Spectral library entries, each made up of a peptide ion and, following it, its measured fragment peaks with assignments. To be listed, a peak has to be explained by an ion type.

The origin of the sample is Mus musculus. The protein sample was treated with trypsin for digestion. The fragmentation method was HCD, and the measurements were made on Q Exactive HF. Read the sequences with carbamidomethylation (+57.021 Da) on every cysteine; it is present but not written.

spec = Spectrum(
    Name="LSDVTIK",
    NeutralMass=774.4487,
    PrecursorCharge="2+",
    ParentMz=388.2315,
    ions=[(147.113, 15, "y1"), (173.129, 21, "a2"), (187.144, 4, "int TI-CO"), (197.128, 3, "int TI-H2O"), (201.124, 15, "b2"), (203.067, 2, "int SD"), (215.139, 8, "int TI"), (242.187, 3, "y2-H2O"), (260.197, 31, "y2"), (298.140, 8, "b3-H2O"), (316.151, 8, "b3"), (403.181, 18, "int SDVT"), (460.314, 14, "y4"), (488.271, 3, "a5"), (498.262, 2, "b5-H2O"), (516.271, 6, "b5"), (575.341, 18, "y5"), (644.362, 4, "y6-H2O"), (662.373, 100, "y6")]
)
Certainty: probable, 95%